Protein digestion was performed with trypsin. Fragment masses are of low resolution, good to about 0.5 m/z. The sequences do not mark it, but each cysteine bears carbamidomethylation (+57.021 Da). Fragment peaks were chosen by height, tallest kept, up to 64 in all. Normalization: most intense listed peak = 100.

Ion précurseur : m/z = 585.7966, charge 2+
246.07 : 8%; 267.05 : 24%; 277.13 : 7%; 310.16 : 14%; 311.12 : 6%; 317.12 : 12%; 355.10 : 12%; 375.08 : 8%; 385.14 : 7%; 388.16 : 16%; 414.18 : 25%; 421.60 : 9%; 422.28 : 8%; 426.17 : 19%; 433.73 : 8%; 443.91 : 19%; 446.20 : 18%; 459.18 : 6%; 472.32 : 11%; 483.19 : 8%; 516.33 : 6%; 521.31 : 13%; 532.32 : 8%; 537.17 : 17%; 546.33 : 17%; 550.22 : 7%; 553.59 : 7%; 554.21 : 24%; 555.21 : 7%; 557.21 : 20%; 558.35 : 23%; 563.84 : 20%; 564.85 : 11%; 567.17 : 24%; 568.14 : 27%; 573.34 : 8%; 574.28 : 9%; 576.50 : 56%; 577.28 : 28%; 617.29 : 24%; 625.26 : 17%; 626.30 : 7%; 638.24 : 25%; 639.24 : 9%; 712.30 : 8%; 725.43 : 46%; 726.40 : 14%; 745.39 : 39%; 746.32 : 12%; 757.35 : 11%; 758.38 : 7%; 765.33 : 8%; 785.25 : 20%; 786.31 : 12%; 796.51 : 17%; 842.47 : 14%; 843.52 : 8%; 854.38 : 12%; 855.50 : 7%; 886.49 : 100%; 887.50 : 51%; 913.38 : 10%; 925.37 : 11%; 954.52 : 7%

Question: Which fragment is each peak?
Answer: 246.07 y2 | 267.05 b4-H2O | 317.12 y3 | 388.16 y4 | 443.91 y10++ | 459.18 y5 | 546.33 y6 | 576.50 precursor-H2O++ | 625.26 b8 | 712.30 b9 | 765.33 b10-H2O | 854.38 b11 | 855.50 b11 M+1 | 886.49 y10 | 887.50 y10 M+1 | 925.37 b12

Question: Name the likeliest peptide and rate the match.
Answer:
  GAGVADGPSAAAAR (99%)

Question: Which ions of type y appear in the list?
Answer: y2, y3, y4, y5, y6 and y10.

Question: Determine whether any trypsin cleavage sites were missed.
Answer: Zero.